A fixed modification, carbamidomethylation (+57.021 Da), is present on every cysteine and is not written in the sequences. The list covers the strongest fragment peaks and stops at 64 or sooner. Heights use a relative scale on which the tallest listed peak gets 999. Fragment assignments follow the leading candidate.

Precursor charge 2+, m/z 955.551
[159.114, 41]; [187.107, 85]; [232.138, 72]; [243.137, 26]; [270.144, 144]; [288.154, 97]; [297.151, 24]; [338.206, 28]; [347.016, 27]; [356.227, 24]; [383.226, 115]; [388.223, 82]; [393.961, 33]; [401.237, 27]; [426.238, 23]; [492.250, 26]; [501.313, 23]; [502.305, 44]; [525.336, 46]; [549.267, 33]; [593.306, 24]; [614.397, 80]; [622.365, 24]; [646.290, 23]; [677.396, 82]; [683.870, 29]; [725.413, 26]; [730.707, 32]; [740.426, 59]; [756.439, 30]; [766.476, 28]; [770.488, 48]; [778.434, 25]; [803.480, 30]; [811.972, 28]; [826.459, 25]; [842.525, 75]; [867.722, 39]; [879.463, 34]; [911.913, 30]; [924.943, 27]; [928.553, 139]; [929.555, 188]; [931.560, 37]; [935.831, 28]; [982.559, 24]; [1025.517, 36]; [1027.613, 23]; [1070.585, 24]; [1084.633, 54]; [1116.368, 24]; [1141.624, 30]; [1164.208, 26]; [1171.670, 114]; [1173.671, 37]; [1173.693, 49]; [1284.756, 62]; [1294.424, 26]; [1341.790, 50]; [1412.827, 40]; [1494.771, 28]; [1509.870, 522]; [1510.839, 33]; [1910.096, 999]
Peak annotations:
y2	232.138
y4	388.223
y5	501.313
y6	614.397
y8	770.488
y10	928.553
y11	1027.613
y12	1084.633
y13	1171.670
y14	1284.756
y15	1341.790
y16	1412.827
y17	1509.870
y18++	811.972
b2	187.107
b3	288.154
b4	401.237
b9	826.459
b11	982.559
y18-NH3++	803.480
b3-H2O	270.144
b4-H2O	383.226
a2	159.114
precursor	1910.096
Shortlist:
#1 SVTLPAGLSGVSAGVLLGVGR (very high)
Mods: none
Elemental formula: C84H148N24O26
Calculated mass: 1909.0997 Da
Bonds covered: 15 of 20
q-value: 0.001
Order not shown by the fragments: S1-V2, S12-A13, G14-V15, G18-V19, G20-R21

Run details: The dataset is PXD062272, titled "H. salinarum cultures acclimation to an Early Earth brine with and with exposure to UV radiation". This sample is of Halobacterium salinarum NRC-1 origin. Sample conditions: strain: NRC-1; material: cell envelope extract; extract: cell envelope proteins, tryptic digest. The digesting enzyme was trypsin. Instrument used: maXis.